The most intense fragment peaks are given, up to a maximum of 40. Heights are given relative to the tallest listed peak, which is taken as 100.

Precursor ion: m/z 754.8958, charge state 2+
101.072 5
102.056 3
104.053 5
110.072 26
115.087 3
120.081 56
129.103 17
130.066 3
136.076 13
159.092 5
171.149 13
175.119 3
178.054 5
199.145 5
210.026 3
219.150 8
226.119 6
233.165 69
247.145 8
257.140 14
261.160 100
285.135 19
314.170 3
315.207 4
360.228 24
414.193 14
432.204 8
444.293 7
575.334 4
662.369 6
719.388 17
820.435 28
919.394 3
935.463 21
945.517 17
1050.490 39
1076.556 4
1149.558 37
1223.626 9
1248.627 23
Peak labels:
- 444.293: y4
- 575.334: y5
- 662.369: y6
- 719.388: y7
- 820.435: y8
- 935.463: y9
- 1050.490: y10
- 1149.558: y11
- 1248.627: y12
- 261.160: b2
- 360.228: b3
- 233.165: a2
- 171.149: int VV-CO
- 199.145: int VV
- 219.150: int FV-CO
- 247.145: int FV
- 314.170: int VVD
- 432.204: int SMGR
- 104.053: imm M
- 120.081: imm F
Best match: IFVVDDTGSMGRVI [99%]
Mods: none; Molecular formula: C66H109N17O21S; Theoretical neutral mass: 1507.7705 Da; Mass error: +4.4 ppm; Intensity explained: 73%; Cleavages seen: 9 of 13; Measured neutral mass: 1507.777 Da; Specificity: one end was not made by the enzyme; Order not fixed by the main ion series: I1-F2, G11-I14

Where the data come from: Origin (species): Macrostomum lignano. Recorded for this sample: strain: DV1; material: tail tissue; extract: deglycosylated. The digestion used Lys-N. Mass spectrometer Q Exactive, fragmentation HCD.